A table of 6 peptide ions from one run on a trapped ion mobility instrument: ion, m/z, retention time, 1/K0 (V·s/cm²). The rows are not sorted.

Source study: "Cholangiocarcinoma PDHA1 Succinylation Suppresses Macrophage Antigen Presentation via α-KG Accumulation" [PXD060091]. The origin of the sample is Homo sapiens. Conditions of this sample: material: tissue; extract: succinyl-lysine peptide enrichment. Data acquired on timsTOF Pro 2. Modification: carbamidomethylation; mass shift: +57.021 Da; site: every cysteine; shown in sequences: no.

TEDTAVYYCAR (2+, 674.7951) RT 18.5 min; 1/K0 = 0.956
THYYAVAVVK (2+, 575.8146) RT 19.4 min; 1/K0 = 0.952
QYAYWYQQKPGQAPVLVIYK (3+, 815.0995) RT 45.7 min; 1/K0 = 0.960
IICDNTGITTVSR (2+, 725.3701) RT 23.5 min; 1/K0 = 0.990
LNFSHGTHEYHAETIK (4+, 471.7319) RT 13.2 min; 1/K0 = 0.808
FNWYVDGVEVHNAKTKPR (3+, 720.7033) RT 27.2 min; 1/K0 = 0.987